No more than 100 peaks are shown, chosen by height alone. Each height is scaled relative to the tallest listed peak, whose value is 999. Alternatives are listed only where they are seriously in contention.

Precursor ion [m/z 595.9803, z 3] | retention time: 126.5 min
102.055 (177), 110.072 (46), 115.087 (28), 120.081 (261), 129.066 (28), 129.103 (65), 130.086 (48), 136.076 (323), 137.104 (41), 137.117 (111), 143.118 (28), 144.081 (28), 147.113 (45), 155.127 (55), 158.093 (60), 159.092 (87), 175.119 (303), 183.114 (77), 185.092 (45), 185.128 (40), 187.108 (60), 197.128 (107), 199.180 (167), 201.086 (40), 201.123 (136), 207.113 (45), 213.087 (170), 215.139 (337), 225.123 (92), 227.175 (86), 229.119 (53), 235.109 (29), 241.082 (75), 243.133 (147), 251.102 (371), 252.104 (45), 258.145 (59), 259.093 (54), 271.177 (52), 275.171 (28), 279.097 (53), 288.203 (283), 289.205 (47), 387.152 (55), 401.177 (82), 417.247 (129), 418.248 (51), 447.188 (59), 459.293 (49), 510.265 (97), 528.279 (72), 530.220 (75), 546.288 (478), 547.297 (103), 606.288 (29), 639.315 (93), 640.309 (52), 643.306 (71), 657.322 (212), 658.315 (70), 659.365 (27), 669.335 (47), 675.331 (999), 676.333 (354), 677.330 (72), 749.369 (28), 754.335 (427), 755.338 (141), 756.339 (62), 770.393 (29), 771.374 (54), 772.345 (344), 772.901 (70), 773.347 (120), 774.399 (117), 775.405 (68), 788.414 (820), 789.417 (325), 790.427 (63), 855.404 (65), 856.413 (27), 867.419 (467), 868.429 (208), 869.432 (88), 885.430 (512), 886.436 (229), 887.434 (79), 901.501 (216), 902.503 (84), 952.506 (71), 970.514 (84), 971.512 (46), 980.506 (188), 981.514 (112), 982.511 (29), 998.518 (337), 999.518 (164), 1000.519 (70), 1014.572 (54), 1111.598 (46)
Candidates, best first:
1) ELEREN(deam)LLLEEELR (0.99)
Chemical formula: C76H128N20O29
Monoisotopic mass: 1784.9156 Da
Error: +1.9 ppm
Protein match: Synemin (SYNM, O15061)
Precursor neutral mass: 1784.919 Da
Residues whose order the peaks leave open: E1-L2, E3-R4
Fragment annotation:
102.055 a1
158.093 y1-NH3
175.119 y1
199.180 int LL-CO
201.123 int N(deam)L-CO
215.139 a2
225.123 b2-H2O
227.175 int LL
229.119 int N(deam)L
241.082 int EE-H2O
243.133 b2
259.093 int EE
271.177 y2-NH3
288.203 y2
289.205 y2 isotope
401.177 int REN(deam)
417.247 y3
418.248 y3 isotope
510.265 b4-H2O
528.279 b4
530.220 int EREN(deam)
546.288 y4
547.297 y4 isotope
639.315 b5-H2O
657.322 b5
675.331 y5
676.333 y5 isotope
677.330 y5 2nd isotope
754.335 b6-H2O
755.338 b6-H2O isotope
756.339 b6-H2O 2nd isotope
770.393 y6-H2O
772.345 b6
773.347 b6 isotope
788.414 y6
789.417 y6 isotope
790.427 y6 2nd isotope
867.419 b7-H2O
868.429 b7-H2O isotope
869.432 b7-H2O 2nd isotope
885.430 b7
886.436 b7 isotope
887.434 b7 2nd isotope
901.501 y7
902.503 y7 isotope
970.514 a8
971.512 a8 isotope
980.506 b8-H2O
981.514 b8-H2O isotope
982.511 b8-H2O 2nd isotope
998.518 b8
999.518 b8 isotope
1000.519 b8 2nd isotope
1014.572 y8
1111.598 b9

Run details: Taxonomy: Homo sapiens. Experimental condition: material: FFPE prostate tissue; extract: whole cell protein extract; method: super-SILAC spike-in, SAX fractionation, Q Exactive. Cleavage enzyme: trypsin. Fragmentation technique: HCD.